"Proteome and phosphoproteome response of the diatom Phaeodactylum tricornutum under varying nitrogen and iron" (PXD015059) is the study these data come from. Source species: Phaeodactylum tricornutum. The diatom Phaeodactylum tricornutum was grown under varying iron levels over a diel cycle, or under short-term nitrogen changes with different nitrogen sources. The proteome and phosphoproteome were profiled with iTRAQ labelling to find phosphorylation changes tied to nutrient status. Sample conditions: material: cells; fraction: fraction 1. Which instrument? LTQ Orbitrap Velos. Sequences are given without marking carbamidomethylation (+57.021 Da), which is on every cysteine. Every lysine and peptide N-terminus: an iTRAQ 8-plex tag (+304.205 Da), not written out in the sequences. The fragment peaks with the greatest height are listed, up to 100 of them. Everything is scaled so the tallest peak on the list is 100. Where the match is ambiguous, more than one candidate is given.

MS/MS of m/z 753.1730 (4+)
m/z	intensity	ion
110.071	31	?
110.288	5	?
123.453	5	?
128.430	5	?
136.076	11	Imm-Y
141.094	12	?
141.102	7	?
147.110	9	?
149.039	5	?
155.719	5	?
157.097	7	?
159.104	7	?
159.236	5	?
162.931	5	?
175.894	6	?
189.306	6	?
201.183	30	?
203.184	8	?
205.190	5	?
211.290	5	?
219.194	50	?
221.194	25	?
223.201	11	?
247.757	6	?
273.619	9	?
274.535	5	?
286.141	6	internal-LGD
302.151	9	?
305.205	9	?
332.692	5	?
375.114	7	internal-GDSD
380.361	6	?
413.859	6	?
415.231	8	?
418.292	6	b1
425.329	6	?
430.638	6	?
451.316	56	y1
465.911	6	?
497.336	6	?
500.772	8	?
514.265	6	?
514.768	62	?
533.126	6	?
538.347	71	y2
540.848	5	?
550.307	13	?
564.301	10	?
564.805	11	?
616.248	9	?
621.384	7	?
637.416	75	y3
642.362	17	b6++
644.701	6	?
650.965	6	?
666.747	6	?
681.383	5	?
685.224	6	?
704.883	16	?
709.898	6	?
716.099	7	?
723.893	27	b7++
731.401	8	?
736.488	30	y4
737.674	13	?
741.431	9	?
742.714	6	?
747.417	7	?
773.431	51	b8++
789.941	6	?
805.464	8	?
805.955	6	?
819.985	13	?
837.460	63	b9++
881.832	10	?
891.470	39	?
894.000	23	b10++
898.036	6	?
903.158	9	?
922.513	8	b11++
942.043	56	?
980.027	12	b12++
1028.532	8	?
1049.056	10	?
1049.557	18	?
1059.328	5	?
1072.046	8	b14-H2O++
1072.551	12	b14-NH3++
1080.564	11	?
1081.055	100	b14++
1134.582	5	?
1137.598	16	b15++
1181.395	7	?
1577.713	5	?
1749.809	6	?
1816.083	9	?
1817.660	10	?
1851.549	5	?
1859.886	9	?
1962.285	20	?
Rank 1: LKNGM(+15.99)DYVQLGDSDLVVSK (firm, 99%)
Mods: oxidation on M5 | Molecular formula: C111[13C]21H221N32[15N]3O41S | Theoretical neutral mass: 3008.6621 Da | Share of listed intensity explained: 41% | Precursor neutral mass: 3008.663 Da | Order not shown by the fragments: K2-D6, S13-D14